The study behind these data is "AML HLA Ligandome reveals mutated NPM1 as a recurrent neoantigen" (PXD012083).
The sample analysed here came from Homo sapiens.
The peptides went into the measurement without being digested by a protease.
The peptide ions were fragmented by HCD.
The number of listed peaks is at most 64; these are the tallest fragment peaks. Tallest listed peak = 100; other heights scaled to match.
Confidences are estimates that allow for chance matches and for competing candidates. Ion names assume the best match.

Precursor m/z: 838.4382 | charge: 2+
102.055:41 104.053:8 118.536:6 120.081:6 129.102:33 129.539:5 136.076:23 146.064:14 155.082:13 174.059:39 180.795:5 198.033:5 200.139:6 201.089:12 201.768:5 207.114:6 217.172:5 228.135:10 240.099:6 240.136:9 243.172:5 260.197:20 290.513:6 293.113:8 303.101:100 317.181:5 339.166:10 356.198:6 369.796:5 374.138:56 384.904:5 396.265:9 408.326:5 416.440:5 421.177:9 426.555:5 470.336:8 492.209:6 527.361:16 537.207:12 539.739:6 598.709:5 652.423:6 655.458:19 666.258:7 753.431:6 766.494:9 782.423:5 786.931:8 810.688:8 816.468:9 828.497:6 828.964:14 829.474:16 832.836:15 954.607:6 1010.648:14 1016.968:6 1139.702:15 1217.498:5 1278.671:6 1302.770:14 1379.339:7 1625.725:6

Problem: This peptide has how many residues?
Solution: Its length is 14 residues.

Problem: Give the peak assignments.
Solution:
102.055,immonium E
104.053,immonium M
136.076,immonium Y
146.064,a1
155.082,internal-GP
174.059,b1
200.139,internal-QV-28
201.089,internal-EA
228.135,internal-QV
243.172,y2-17
260.197,y2
293.113,internal-YE
303.101,b2
356.198,internal-QVQ
374.138,b3
396.265,internal-KGPL
421.177,internal-YEQ
470.336,y4
492.209,internal-AYEQ
527.361,y5
537.207,b4
655.458,y6
766.494,y7-17
1010.648,y9

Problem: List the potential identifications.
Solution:
1. [+42.0106]-MEAYEQVQKGPLKL | 99%